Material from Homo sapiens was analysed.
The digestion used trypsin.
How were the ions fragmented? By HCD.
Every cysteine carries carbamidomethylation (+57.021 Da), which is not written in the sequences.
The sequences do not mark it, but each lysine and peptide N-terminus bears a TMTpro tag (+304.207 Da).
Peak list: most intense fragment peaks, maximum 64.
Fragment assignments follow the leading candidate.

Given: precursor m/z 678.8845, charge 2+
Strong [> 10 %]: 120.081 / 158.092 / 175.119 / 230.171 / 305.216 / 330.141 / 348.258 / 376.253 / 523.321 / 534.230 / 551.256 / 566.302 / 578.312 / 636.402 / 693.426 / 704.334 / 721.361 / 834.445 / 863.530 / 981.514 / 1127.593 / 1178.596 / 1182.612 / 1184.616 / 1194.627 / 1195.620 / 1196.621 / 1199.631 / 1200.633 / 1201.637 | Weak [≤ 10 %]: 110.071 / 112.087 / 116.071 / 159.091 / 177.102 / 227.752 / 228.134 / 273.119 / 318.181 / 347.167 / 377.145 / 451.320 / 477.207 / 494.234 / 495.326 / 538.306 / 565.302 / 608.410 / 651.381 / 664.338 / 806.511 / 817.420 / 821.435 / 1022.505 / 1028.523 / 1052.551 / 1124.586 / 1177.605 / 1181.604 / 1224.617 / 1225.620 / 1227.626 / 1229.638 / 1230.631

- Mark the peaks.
  immonium R-NH3 (112.087); immonium F (120.081); y1-NH3 (158.092); y1 (175.119); int GIG (228.134); y2-NH3 (273.119); intact tag (305.216); int FIG (318.181); y3-NH3 (330.141); y3 (347.167); a1 (348.258); b1 (376.253); int GFGD (377.145); y4-NH3 (477.207); y4 (494.234); a2 (495.326); b2 (523.321); y5-NH3 (534.230); y5 (551.256); a3 (608.410); b3 (636.402); y6 (664.338); b4 (693.426); y7-NH3 (704.334); y7 (721.361); b5 (806.511); y8-NH3 (817.420); y8 (834.445); b6 (863.530); y9 (981.514)

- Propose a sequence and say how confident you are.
  AFIGIGFGDR
Reliability: 99%

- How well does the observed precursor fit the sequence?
  Taking 678.8834 as the calculated m/z, the error equals +1.6 ppm.